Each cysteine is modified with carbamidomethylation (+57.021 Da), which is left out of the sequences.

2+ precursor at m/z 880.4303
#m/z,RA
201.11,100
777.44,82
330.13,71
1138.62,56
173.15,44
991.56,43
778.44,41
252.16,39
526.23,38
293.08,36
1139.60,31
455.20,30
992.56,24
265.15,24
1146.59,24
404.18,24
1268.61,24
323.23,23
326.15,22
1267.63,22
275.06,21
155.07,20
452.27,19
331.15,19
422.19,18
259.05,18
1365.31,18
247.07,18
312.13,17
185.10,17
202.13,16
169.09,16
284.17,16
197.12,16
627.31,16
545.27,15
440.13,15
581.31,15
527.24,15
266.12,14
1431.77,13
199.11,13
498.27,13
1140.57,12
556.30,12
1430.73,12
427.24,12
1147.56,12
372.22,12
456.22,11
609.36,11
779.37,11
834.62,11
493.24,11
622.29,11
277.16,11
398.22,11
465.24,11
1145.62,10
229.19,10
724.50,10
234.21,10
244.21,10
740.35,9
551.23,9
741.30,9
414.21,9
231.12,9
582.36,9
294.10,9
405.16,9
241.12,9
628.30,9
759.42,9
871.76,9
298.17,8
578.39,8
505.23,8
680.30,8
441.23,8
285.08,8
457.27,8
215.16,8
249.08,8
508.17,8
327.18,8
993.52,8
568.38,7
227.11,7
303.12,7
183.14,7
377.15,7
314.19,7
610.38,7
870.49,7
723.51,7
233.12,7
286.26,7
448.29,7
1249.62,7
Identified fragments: {"155.07": "y1 +K(+8.01)", "252.16": "y2 +P", "323.23": "y3 +A", "452.27": "y4 +E", "581.31": "y5 +E", "680.30": "y6 +V", "777.44": "y7 +P", "991.56": "y9 +LT", "1138.62": "y10 +F", "1267.63": "y11 +E", "1430.73": "y12 +Y", "201.11": "b2 +AE", "330.13": "b3 +E", "493.24": "b4 +Y", "622.29": "b5 +E", "234.21": "y2-H2O", "759.42": "y7-H2O", "1249.62": "y11-H2O", "183.14": "b2-H2O", "312.13": "b3-H2O", "173.15": "a2", "465.24": "a4", "778.44": "y7 13C", "992.56": "y9 13C", "1139.60": "y10 13C", "1431.77": "y12 13C"}
Proposed peptide: AEEYEFLTPVEEAPK(+8.01) - 0.99
Calculated monoisotopic mass: 1758.8443 Da | Matched intensity: 44% | Protein's organism: Homo sapiens

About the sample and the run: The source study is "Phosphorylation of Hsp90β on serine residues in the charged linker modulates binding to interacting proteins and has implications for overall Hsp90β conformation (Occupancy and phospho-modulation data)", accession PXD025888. Sample source (organism): Homo sapiens. Measurements were performed with Orbitrap Fusion as the instrument. Expect fragment mass errors of up to 0.5 m/z.